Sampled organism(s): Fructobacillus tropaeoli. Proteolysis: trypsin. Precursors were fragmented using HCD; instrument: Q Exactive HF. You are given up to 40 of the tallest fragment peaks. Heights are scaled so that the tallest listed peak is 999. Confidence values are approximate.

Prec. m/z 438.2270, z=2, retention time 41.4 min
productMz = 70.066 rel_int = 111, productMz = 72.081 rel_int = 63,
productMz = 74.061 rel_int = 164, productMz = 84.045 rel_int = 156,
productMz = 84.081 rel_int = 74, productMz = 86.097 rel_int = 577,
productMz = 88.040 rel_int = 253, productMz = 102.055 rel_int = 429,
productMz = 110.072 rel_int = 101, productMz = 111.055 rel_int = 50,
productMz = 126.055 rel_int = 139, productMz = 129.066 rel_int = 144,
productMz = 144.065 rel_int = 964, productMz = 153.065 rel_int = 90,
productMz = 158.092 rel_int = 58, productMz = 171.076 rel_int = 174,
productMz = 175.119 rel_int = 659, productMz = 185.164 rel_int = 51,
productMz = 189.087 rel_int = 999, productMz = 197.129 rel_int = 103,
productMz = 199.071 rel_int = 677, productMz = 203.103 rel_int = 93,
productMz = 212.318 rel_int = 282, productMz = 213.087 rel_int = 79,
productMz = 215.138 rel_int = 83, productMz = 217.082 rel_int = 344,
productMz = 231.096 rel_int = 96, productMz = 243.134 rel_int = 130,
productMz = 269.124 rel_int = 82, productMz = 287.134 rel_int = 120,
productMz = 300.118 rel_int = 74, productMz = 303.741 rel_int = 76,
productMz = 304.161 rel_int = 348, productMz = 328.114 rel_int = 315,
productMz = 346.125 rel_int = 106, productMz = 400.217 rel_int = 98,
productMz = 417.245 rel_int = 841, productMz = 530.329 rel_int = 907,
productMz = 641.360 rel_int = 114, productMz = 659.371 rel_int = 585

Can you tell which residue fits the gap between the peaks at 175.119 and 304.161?
Measured gap 129.042 versus residue mass 129.043: a match to glutamate (E).

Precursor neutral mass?
874.439 Da, calculated as (m/z − 1.00728) × 2.

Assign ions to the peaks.
175.119: y1 +R; 304.161: y2 +E; 417.245: y3 +L; 530.329: y4 +L; 659.371: y5 +E; 217.082: b2 +DT; 346.125: b3 +E; 158.092: y1-NH3; 287.134: y2-NH3; 400.217: y3-NH3; 641.360: y5-H2O; 199.071: b2-H2O; 328.114: b3-H2O; 88.040: a1; 189.087: a2; 203.103: TE-CO internal; 213.087: TE-H2O internal; 215.138: EL-CO internal; 231.096: TE internal; 243.134: EL internal; 74.061: immonium T; 84.045: immonium E-H2O; 86.097: immonium L/I; 102.055: immonium E

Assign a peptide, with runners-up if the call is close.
{"DTELLER": "99%"}

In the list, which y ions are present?
y1, y2, y3, y4 and y5.

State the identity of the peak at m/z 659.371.
Ion y5 is the peak at m/z 659.371: the last 5 residues (ELLER), charge 1+.

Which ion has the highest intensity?
For m/z 189.087, the assignment is a2: the first 2 residues (DT), charge 1+, minus CO.